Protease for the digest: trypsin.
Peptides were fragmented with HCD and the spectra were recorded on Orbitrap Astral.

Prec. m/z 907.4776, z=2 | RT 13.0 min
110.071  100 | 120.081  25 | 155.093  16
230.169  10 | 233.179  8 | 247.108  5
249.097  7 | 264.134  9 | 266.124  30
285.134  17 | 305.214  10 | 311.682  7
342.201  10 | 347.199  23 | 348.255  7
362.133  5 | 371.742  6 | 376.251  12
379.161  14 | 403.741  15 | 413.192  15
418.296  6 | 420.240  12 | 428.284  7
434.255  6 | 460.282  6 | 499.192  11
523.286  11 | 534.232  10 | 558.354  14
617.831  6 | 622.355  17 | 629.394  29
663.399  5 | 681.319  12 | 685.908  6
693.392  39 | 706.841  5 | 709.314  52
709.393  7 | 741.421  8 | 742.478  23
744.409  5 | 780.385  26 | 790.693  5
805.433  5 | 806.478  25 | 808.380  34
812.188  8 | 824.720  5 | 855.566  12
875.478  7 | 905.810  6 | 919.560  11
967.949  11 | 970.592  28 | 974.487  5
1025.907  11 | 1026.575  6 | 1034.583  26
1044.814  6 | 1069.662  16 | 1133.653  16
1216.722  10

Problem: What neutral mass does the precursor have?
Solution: The neutral mass is 1812.941 Da, from (m/z − 1.00728) × 2.

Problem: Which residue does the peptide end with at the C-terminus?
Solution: S, serine.

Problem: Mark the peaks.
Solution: {"y4": 534.232, "b1 +[TMTpro]-A": 376.251, "b2 +M[Oxidation]": 523.286, "b3 +V": 622.355, "b4 +A": 693.392, "b5 +L": 806.478, "b6 +I": 919.560, "b7 +D": 1034.583, "b8 +V": 1133.653, "b10²⁺ +FH": 709.393, "y3-H2O": 379.161, "b3-CH4SO": 558.354, "b4-CH4SO": 629.394, "b5-CH4SO": 742.478, "b6-CH4SO": 855.566, "b7-CH4SO": 970.592, "b8-CH4SO": 1069.662, "b9-CH4SO": 1216.722, "a1": 348.255, "precursor-CH4SO²⁺": 875.478, "int(LID)": 342.201, "int(FHQ)": 413.192, "H immonium": 110.071, "F immonium": 120.081, "tag ion": 305.214}

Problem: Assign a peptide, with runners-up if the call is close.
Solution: [TMTpro]-AM[Oxidation]VALIDVFHQYS
Probability: 99%

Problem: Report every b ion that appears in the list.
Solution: b1, b2, b3, b4, b5, b6, b7, b8 and b10.

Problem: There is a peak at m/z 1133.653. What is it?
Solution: mz=1133.653; ion=b8; description=the first 8 residues (AMVALIDV), charge 1+